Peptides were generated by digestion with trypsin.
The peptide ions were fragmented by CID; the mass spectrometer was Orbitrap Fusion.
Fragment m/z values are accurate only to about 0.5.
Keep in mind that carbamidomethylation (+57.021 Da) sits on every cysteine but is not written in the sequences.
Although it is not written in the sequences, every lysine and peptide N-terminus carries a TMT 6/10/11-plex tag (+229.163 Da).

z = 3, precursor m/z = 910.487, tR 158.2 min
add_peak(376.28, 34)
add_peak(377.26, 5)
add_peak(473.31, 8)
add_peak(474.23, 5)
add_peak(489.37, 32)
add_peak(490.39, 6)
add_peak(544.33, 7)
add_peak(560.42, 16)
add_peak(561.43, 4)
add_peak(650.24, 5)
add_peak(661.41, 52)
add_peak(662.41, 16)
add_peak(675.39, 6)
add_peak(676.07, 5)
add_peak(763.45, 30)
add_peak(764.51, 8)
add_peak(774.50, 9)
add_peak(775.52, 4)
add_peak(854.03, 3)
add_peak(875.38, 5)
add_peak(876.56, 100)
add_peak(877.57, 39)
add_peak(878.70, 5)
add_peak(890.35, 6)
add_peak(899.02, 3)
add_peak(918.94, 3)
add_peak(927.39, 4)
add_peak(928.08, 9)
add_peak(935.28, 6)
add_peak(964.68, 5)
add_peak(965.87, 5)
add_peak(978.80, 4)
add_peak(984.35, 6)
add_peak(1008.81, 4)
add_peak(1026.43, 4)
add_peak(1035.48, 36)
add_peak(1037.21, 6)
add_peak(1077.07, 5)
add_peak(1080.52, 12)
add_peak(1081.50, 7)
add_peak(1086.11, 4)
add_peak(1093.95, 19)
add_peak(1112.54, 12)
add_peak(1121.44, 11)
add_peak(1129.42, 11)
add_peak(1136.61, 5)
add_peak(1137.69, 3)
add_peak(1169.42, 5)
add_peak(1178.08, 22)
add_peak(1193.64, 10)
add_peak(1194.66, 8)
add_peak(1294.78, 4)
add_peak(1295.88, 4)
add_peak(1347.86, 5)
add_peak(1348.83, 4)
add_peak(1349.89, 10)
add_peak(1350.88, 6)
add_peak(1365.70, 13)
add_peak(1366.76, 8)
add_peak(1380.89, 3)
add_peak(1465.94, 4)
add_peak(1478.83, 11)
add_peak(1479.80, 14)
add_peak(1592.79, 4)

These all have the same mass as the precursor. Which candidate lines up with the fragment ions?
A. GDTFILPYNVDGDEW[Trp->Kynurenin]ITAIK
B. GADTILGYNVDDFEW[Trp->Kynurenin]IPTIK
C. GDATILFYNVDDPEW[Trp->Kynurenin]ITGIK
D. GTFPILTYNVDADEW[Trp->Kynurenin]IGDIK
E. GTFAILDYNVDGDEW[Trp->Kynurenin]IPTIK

A
Match counts for b and y ions: 17 for A, 7 for B, 5 for C, 6 for D and 3 for E.

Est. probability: 0.90
Explained peaks: 376.28 (y1), 377.26 (y1 iso1), 489.37 (y2), 490.39 (y2 iso1), 560.42 (y3), 561.43 (y3 iso1), 650.24 (b4), 661.41 (y4), 662.41 (y4 iso1), 675.39 (b10++), 763.45 (b5), 764.51 (b5 iso1), 774.50 (y5), 775.52 (y5 iso1), 876.56 (b6), 877.57 (b6 iso1), 964.68 (y6), 1035.48 (b16++), 1112.54 (b18-H2O++ or b18-NH3++), 1121.44 (b18++), 1136.61 (b8), 1137.69 (b8 iso1), 1178.08 (b19++), 1349.89 (b10), 1350.88 (b10 iso1), 1479.80 (y11)